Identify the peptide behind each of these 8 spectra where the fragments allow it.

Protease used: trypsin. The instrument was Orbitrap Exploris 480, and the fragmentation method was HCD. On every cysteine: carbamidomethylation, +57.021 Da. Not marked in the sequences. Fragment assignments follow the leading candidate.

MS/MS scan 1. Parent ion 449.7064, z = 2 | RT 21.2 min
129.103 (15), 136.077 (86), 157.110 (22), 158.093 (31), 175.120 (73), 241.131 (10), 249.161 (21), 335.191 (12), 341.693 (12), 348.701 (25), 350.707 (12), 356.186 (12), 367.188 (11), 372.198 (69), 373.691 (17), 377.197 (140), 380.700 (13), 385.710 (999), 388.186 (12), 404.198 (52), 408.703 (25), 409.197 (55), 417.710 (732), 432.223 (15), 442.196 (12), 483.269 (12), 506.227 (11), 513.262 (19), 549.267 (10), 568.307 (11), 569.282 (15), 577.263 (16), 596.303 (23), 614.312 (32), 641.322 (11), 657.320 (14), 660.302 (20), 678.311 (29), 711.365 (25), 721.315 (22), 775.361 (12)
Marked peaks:
* 157.110 = y1-H2O
* 158.093 = y1-NH3
* 175.120 = y1
* 377.197 = y3
* 417.710 = p-CH4SO++
* 678.311 = y6-CH4SO
Plausible peptides: {"RM[Oxidation]AM[Oxidation]AMR": 0.35, "RMAM[Oxidation]AM[Oxidation]R": 0.30, "RM[Oxidation]AMAM[Oxidation]R": 0.20}

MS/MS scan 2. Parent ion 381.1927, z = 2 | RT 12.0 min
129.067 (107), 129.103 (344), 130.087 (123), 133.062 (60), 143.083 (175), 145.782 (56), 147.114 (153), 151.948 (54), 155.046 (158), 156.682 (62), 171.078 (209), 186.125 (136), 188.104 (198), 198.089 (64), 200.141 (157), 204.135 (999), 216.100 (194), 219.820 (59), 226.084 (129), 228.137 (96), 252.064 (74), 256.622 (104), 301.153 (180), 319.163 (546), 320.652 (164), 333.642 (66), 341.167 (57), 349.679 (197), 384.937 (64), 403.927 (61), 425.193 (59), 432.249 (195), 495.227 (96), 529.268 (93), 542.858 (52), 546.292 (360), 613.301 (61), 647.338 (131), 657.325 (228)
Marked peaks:
* 129.103 = y1-H2O
* 130.087 = y1-NH3
* 147.114 = y1
* 188.104 = a2
* 198.089 = b2-H2O
* 216.100 = b2
* 301.153 = y3-H2O
* 319.163 = y3
* 432.249 = y4
* 529.268 = y5-NH3
* 546.292 = y5
* 647.338 = y6
Plausible peptides: {"NTNLGDK": 0.90}
Intensity explained: 41%

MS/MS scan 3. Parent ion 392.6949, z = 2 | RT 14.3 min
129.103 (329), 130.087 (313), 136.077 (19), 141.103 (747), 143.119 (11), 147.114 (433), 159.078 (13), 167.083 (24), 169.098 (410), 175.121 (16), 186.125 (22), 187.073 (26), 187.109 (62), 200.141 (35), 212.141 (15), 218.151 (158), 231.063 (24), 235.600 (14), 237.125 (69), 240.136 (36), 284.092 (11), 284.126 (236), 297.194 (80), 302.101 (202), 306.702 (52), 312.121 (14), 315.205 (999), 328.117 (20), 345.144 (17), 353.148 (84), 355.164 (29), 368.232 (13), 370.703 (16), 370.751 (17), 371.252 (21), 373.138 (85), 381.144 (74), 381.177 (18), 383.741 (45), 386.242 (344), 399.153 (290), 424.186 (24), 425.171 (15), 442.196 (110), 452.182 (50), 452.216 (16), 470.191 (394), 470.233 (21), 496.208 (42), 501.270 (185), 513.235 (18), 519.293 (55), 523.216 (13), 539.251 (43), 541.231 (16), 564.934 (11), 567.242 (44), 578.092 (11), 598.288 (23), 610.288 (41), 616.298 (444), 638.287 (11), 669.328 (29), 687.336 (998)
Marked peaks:
* 129.103 = y1-H2O
* 130.087 = y1-NH3
* 141.103 = PA-CO internal
* 147.114 = y1
* 169.098 = PA internal
* 200.141 = y2-H2O
* 218.151 = y2
* 284.126 = DPA internal
* 297.194 = y3-H2O
* 315.205 = y3
* 355.164 = b3
* 373.138 = EQD internal
* 442.196 = a4
* 452.182 = b4-H2O
* 470.191 = b4
* 539.251 = a5
* 567.242 = b5
* 610.288 = a6
* 638.287 = b6
* 669.328 = y6-H2O
* 687.336 = y6
Plausible peptides: {"PEQDPAK": 0.35, "PEGADPAK": 0.30}

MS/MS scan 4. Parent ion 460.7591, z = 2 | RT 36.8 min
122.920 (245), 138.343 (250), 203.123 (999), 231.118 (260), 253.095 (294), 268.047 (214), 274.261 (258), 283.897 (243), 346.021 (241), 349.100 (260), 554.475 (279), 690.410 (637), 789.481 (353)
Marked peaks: nothing assigned
Plausible peptides: not identified

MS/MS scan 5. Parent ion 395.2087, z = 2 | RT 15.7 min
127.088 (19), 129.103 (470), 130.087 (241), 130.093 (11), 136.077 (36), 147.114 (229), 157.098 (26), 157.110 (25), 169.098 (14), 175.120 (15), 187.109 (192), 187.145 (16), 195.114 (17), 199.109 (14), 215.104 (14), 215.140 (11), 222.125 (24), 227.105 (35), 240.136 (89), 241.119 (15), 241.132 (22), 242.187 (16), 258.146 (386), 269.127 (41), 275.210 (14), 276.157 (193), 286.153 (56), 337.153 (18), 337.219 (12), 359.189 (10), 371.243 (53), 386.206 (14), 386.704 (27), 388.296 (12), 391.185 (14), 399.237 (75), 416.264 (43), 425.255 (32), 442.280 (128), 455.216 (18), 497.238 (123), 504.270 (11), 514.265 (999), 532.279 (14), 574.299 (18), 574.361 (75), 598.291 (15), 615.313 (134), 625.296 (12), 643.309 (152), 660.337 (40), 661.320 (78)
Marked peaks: nothing assigned
Plausible peptides: unassigned

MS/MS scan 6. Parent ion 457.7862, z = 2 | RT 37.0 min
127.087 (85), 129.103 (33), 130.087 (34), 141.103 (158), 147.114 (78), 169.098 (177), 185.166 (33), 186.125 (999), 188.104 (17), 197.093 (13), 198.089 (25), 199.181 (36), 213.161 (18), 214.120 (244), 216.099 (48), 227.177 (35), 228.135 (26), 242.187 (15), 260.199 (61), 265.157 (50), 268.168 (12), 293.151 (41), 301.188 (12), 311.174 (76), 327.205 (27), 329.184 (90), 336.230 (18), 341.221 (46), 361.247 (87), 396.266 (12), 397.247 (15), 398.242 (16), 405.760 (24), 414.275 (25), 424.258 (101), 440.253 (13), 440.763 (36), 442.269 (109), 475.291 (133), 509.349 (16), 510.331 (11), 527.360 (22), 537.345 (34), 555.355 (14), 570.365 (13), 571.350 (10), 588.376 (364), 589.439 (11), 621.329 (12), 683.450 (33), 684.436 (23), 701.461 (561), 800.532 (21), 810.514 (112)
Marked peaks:
* 129.103 = y1-H2O
* 130.087 = y1-NH3
* 147.114 = y1
* 185.166 = VI-CO internal
* 186.125 = a2
* 188.104 = NT-CO internal
* 197.093 = b2-NH3
* 198.089 = NT-H2O internal
* 199.181 = IL-CO internal
* 213.161 = VI internal
* 214.120 = b2
* 216.099 = NT internal
* 227.177 = IL internal
* 228.135 = LN internal
* 242.187 = y2-H2O
* 260.199 = y2
* 311.174 = LNT-H2O internal
* 327.205 = b3
* 329.184 = LNT internal
* 341.221 = ILN internal
* 361.247 = y3
* 442.269 = ILNT internal
* 475.291 = y4
* 570.365 = y5-H2O
* 571.350 = y5-NH3
* 588.376 = y5
* 683.450 = y6-H2O
* 684.436 = y6-NH3
* 701.461 = y6
* 800.532 = y7
Plausible peptides: {"NVILNTIK": 0.99}
Intensity explained: 76%

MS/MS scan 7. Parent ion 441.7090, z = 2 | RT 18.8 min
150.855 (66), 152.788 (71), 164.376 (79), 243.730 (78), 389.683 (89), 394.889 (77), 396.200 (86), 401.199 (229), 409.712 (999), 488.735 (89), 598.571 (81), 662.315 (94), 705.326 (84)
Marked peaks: nothing assigned
Plausible peptides: no reliable match

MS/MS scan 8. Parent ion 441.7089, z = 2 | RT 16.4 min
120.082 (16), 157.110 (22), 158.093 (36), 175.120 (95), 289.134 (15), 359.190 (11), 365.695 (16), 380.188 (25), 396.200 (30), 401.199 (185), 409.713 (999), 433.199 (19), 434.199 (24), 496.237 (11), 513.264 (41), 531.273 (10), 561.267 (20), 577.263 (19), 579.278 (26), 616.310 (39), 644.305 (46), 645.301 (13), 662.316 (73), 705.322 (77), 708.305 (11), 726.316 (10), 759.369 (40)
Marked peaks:
* 157.110 = y1-H2O
* 158.093 = y1-NH3
* 175.120 = y1
* 289.134 = b5++
* 359.190 = y3-H2O
* 409.713 = p-CH4SO++
* 433.199 = p-NH3++
* 513.264 = b5-CH4SO
* 577.263 = b5
* 579.278 = y5
* 644.305 = b6-CH4SO
* 662.316 = y6-CH4SO
* 708.305 = b6
* 726.316 = y6
Plausible peptides: {"RM[Oxidation]AMAMR": 0.65, "RMAM[Oxidation]AMR": 0.20, "RMAMAM[Oxidation]R": 0.05}